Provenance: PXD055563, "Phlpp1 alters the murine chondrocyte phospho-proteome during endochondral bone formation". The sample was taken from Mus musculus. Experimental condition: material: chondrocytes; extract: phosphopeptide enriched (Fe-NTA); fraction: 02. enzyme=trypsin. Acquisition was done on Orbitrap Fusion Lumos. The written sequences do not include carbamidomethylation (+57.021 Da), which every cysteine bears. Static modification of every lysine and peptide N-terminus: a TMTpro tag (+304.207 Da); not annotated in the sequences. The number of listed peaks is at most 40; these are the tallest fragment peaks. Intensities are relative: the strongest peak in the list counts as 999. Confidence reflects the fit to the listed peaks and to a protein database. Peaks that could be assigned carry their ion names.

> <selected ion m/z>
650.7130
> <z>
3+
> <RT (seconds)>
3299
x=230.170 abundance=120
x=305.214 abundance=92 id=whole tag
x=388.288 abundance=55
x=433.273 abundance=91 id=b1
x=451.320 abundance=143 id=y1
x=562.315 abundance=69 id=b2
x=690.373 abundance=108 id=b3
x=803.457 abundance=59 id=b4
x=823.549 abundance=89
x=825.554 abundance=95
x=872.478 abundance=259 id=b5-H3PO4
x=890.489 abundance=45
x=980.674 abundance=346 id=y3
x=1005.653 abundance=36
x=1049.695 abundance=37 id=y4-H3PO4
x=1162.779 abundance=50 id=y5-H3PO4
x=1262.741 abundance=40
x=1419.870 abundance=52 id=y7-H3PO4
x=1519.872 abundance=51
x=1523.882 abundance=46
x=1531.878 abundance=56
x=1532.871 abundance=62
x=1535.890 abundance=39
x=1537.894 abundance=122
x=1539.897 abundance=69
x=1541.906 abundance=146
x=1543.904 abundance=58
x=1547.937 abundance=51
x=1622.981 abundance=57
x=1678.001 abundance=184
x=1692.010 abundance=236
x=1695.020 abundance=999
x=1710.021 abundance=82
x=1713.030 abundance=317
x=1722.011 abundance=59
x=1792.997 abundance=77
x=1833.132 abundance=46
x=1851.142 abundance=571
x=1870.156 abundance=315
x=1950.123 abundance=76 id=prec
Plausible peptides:
- QEQLS[Phospho]PKK, 0.99
Mods: phosphorylation on S5; Elemental formula: C65[13C]21H148N15[15N]6O26P; Monoisotopic mass: 1949.1169 Da; Explained intensity: 25%; Bonds covered: 6 of 7; Protein match: Nuclear receptor coactivator 3 (Ncoa3, O09000); Taxon: Mus musculus; Measured neutral mass: 1949.117 Da